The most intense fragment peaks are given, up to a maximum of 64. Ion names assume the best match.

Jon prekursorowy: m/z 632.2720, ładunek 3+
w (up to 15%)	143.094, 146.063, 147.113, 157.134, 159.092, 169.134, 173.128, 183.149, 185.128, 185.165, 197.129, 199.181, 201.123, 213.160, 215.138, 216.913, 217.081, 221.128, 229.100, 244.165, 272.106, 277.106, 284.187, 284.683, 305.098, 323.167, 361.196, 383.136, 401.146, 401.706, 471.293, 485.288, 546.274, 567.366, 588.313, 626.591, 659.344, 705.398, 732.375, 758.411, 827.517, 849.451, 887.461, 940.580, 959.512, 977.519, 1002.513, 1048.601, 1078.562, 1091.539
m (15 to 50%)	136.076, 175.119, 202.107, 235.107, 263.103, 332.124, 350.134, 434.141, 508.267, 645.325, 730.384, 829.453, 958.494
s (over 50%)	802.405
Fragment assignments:
175.119 → y1 +R
361.196 → y2 +W
508.267 → y3 +F
645.325 → y4 +H
323.167 → y4++
758.411 → y5 +L
887.461 → y6 +E
1091.539 → y8 +GF
546.274 → y8++
272.106 → b2 +C(pyrocam)K
401.146 → b3 +E
383.136 → b3-H2O
626.591 → prec-NH3+++
159.092 → imm(W)
Proposed sequence: C(pyrocam)KENC(cam)EGFELHFWR
Assignment confidence: likely, 75%
Precursor neutral mass: 1893.794 Da

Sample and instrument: Species: Mus musculus. Experimental condition: strain: C57BL/6; material: jejunum enterocytes. Protease: trypsin. These are HCD spectra.